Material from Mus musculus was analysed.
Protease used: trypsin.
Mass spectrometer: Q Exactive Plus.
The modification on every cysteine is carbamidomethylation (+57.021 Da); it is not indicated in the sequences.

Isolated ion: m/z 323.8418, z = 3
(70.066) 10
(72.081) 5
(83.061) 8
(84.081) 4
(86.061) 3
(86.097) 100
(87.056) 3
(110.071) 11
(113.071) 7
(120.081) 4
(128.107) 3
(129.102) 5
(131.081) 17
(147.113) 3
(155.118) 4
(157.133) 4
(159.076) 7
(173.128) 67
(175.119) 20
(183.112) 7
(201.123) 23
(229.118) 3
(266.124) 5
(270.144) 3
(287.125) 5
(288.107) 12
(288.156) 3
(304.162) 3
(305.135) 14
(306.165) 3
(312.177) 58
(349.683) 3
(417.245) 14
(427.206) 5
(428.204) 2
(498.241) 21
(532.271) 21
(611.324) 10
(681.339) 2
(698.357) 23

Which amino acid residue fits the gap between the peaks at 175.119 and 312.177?
It works out to 137.058, which fits histidine (H) (residue mass 137.059).

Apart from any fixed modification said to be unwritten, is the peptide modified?
Negative.

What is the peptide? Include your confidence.
ASLSLADHR, probability 0.99

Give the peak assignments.
y1 +R 175.119, y2 +H 312.177, y3 +D 427.206, y4 +A 498.241, y5 +L 611.324, y5^2 306.165, y6 +S 698.357, y6^2 349.683, b2 +AS 159.076, a2 131.081, SL-28 internal 173.128, SL-18 internal 183.112, SL internal 201.123, SLS-18 internal 270.144, SLS internal 288.156, immonium L/I 86.097, immonium H 110.071

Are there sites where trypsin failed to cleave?
None.

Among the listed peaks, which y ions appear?
y1, y2, y3, y4, y5 and y6.

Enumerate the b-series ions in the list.
b2.